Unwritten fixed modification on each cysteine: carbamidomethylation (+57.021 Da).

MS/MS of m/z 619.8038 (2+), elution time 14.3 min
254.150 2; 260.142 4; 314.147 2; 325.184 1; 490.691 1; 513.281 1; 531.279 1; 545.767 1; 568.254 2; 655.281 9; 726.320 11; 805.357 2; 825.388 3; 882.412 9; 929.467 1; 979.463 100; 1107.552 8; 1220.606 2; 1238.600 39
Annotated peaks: 568.254 (y4), 655.281 (y5 +S), 726.320 (y6 +A), 825.388 (y7 +V), 882.412 (y8 +G), 979.463 (y9 +P), 1107.552 (y10 +K), 260.142 (b2 +MK), 513.281 (b5 +PGV), 545.767 (y10-NH3²⁺), 1238.600 (precursor), 254.150 (internal PGV), 325.184 (internal PGVA)
Interpretation: MKPGVASFMDR
Probability correct: 99%
Formula: C53H87N15O15S2
Calculated mass: 1237.5947 Da
Intensity explained: 95%
Bond coverage: 7 of 10
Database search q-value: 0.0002
From protein: Phosphoesterase (Amuc_2046, B2UP85)
Residues: 38-48
Taxon: Akkermansia muciniphila
Precursor neutral mass: 1237.593 Da
Termini: one end was not made by the enzyme

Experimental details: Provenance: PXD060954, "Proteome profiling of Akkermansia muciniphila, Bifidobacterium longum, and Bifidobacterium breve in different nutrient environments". Sample: Akkermansia muciniphila ATCC BAA-835. Sample details: strain: ATCC BAA-835; treatment: monoculture; medium: BHI base medium; material: cell pellet; time: 24 h. Digestion: trypsin. Measured on timsTOF Pro.